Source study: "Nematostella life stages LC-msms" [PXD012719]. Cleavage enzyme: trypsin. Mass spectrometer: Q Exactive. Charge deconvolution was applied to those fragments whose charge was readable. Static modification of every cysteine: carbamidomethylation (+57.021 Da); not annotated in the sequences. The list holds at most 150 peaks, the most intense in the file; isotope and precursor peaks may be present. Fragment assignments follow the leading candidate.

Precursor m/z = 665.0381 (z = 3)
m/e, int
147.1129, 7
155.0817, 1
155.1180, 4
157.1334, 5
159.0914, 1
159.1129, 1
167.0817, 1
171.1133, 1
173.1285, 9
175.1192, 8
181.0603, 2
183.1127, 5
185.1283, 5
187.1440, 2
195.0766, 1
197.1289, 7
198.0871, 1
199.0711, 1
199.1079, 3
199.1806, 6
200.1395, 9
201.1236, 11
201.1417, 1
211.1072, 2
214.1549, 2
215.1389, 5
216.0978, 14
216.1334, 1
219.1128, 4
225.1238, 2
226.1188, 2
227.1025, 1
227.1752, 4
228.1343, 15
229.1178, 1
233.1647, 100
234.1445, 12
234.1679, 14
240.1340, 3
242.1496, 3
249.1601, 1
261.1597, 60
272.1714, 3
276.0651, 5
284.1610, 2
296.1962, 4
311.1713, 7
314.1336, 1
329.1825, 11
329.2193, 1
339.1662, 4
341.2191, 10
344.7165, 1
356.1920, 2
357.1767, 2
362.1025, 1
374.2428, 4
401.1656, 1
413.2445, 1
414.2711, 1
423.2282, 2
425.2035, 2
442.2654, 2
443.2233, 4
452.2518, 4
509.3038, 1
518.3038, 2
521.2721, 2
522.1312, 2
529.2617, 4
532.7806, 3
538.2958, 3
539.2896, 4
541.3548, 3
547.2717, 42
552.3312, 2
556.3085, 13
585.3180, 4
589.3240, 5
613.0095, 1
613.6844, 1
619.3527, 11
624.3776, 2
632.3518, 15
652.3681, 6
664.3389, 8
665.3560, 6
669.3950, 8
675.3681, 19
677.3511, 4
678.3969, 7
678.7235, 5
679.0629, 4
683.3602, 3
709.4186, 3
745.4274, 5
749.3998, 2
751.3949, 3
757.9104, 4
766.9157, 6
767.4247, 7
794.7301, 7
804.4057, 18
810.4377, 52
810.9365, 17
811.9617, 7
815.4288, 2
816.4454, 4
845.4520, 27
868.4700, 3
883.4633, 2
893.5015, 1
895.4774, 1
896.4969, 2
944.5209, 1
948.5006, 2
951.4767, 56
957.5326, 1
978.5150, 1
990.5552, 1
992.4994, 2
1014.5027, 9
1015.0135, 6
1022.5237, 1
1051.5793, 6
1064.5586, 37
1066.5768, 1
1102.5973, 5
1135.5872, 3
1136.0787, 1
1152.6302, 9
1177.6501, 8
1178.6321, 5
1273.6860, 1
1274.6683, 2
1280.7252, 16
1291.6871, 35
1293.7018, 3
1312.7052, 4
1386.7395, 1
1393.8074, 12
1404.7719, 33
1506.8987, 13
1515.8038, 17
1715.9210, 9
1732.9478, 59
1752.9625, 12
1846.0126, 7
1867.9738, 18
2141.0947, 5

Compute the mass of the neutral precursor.
Multiplying (m/z − 1.00728) by 3 gives a neutral mass of 1992.092 Da.

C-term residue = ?
K (lysine).

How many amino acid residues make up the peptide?
The peptide is 17 residues long.

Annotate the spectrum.
147.1129 y1, 173.1285 int LS-CO, 183.1127 int LS-H2O, 198.0871 int SQ-H2O, 199.1806 int LL-CO, 200.1395 int LN-CO, 201.1236 int LS, 201.1417 int LN-CO isotope, 214.1549 int QL-CO, 216.0978 int SQ, 216.1334 y2-H2O, 227.1752 int LL, 228.1343 int LN, 233.1647 a2, 234.1445 y2, 234.1679 a2 isotope, 242.1496 int QL, 261.1597 b2, 314.1336 int PSE, 329.1825 y6-H2O++, 341.2191 int LNL, 356.1920 int QLN, 374.2428 b3, 401.1656 int PSES, 442.2654 int LLSQ, 443.2233 int SQLN, 529.2617 y5-H2O, 532.7806 y9++, 547.2717 y5, 589.3240 b5, 675.3681 y6, 757.9104 y13-H2O++, 766.9157 y13++, 804.4057 y7, 810.4377 y14++, 810.9365 y14++ isotope, 951.4767 y8, 1064.5586 y9, 1177.6501 y10, 1273.6860 y11-H2O, 1274.6683 y11-NH3, 1291.6871 y11, 1386.7395 y12-H2O, 1404.7719 y12, 1515.8038 y13-NH3, 1715.9210 y15-NH3, 1732.9478 y15, 1846.0126 y16

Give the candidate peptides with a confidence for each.
FLLSQLNLLFEKPSESK, 99%